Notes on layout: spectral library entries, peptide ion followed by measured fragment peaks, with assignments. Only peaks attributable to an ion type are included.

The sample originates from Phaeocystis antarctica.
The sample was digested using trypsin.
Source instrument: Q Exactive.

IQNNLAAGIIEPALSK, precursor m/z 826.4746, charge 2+
129.102=15 <y1-H2O>
147.113=6 <y1>
169.097=12 <int PA>
225.123=13 <b2-NH3>
228.134=4 <int NL>
229.093=21 <int NN>
234.145=18 <y2>
242.150=38 <b2>
243.109=10 <int QN>
282.181=12 <int PAL>
313.186=5 <int LAAG>
342.177=18 <int NNL>
347.230=10 <y3>
356.192=8 <b3>
357.151=9 <int QNN>
369.214=8 <int PALS>
413.217=7 <int NNLA>
452.224=4 <b4-H2O>
453.209=22 <b4-NH3>
470.236=19 <b4>
497.310=8 <y5-H2O>
515.319=100 <y5>
555.324=7 <a5>
566.297=7 <b5-NH3>
583.320=11 <b5>
626.351=13 <y6-H2O>
637.331=8 <b6-NH3>
644.361=18 <y6>
654.353=5 <b6>
757.446=23 <y7>
927.553=38 <y9>
998.590=42 <y10>
1069.627=48 <y11>
1182.717=9 <y12>
1410.799=12 <y14>
Match probability: 0.99